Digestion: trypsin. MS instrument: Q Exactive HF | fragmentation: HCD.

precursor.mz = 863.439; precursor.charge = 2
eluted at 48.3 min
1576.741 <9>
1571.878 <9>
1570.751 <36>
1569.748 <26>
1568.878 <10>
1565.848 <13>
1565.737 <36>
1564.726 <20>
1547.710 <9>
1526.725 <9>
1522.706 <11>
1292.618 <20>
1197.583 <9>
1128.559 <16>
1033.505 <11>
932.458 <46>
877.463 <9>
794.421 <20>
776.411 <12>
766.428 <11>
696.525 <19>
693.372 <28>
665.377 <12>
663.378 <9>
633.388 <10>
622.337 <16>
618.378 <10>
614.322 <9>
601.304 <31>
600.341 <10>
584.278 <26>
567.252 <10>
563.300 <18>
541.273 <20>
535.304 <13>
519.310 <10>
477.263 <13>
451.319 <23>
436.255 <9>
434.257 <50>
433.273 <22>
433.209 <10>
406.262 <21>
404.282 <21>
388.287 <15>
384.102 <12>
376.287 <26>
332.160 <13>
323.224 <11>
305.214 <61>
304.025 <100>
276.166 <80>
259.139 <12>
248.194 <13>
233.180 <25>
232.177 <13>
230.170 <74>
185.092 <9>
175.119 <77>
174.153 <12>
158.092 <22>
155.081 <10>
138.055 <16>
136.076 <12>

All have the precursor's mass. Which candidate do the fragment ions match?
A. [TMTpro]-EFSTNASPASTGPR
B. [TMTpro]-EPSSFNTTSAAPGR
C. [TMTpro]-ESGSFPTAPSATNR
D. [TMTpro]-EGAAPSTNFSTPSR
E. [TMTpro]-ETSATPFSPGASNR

Choice E ([TMTpro]-ETSATPFSPGASNR). Counting the matched b and y ions gives 3 for A, 3 for B, 3 for C, 3 for D and 10 for E.

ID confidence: 0.99
Annotated peaks:
- 175.12: y1
- 305.21: whole tag
- 434.26: b1
- 932.46: y9
- 601.30: y6
- 693.37: b4
- 584.28: y6-NH3
- 158.09: y1-NH3
- 406.26: a1
- 1292.62: y13
- 794.42: b5
- 622.34: b3
- 332.16: PFS internal
- 535.30: b2
- 776.41: b5-H2O
- 665.38: a4
- 1033.51: y10
- 766.43: a5
- 433.21: TPFS internal